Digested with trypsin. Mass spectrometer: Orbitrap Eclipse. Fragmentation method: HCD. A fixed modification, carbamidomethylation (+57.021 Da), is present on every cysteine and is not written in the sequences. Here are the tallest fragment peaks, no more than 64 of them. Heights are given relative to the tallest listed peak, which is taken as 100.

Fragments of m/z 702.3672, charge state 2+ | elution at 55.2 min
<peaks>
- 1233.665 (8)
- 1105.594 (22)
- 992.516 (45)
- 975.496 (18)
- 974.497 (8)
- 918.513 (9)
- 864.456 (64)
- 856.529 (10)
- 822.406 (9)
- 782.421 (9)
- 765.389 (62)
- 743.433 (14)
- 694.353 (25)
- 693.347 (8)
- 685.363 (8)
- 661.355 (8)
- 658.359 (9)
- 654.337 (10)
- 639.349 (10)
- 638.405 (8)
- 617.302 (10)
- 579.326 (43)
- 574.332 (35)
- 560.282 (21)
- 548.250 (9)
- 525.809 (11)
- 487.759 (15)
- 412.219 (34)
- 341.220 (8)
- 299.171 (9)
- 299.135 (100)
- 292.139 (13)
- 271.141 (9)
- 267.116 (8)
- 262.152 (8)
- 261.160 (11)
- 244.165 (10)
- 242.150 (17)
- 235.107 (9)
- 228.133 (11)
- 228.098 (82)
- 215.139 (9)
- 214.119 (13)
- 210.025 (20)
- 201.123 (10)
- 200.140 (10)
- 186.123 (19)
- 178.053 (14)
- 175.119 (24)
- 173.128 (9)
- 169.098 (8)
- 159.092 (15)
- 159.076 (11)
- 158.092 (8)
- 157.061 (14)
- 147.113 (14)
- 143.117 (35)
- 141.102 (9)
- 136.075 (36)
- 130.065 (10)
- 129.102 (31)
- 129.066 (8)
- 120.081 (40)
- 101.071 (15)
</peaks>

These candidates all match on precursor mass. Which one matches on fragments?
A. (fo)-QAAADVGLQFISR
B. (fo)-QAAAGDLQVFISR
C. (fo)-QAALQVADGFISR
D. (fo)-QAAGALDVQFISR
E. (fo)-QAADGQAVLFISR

It is C, (fo)-QAALQVADGFISR. The counts of b and y ions that match are 6 for A, 6 for B, 13 for C, 7 for D and 6 for E.

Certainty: 90%
Identified fragments:
299.135,b3
228.098,b2
864.456,y8
765.389,y7
992.516,y9
579.326,y5
120.081,F immonium
412.219,b4
694.353,y6
175.119,y1
1105.594,y10
975.496,y9-NH3
242.150,int. LQ
487.759,y9-H2O++
101.071,Q immonium
157.061,b1
228.133,int. QV
261.160,int. FI
201.123,int. IS
639.349,b6
200.140,int. QV-CO
173.128,int. IS-CO
299.171,int. QVA
271.141,a3
129.066,a1
158.092,y1-NH3
974.497,y9-H2O
341.220,int. LQV
262.152,y2